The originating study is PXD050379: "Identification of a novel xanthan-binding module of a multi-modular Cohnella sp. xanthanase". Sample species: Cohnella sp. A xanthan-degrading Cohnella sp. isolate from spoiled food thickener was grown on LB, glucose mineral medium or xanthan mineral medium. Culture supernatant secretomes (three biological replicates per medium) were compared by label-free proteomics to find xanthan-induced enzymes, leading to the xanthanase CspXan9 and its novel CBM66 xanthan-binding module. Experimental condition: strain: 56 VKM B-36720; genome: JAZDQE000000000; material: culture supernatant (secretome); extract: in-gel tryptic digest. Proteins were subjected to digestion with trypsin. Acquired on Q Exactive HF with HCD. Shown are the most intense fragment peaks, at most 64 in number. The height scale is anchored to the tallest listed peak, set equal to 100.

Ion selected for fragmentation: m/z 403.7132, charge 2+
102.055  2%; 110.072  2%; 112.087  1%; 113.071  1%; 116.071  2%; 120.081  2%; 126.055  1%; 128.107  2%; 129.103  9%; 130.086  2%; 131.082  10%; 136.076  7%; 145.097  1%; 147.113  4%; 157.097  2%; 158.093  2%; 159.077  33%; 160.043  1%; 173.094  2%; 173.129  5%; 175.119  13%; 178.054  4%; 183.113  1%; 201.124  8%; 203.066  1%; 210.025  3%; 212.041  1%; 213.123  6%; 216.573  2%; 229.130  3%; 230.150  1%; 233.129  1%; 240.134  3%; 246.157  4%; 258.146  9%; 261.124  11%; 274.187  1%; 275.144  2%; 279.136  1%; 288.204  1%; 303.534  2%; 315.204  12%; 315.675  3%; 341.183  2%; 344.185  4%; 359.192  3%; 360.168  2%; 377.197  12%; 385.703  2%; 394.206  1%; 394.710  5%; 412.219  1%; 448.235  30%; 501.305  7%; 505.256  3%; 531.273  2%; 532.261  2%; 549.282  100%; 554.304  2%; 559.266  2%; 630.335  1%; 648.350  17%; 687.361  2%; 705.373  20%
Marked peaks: 175.12: y1 +R, 246.16: y2 +A, 377.20: y3 +M, 448.24: y4 +A, 549.28: y5 +T, 275.14: y5(2+), 648.35: y6 +V, 705.37: y7 +G, 159.08: b2 +TG, 258.15: b3 +V, 359.19: b4 +T, 158.09: y1-17, 229.13: y2-17, 360.17: y3-17, 531.27: y5-18, 532.26: y5-17, 630.34: y6-18, 315.68: y6-18(2+), 687.36: y7-18, 344.19: y7-18(2+), 240.13: b3-18, 341.18: b4-18, 412.22: b5-18, 131.08: a2, 230.15: a3, 394.71: precursor-18(2+), 129.10: int. GV-28, 145.10: int. TA-28, 157.10: int. GV, 173.09: int. TA, 173.13: int. VT-28, 183.11: int. VT-18, 201.12: int. VT, 112.09: immonium R-17
Candidates:
#1 TGVTAMAR, 99%
Modified residues: none | Chemical formula: C32H59N11O11S | Matched intensity: 78% | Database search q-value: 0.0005 | Neutral mass: 805.412 Da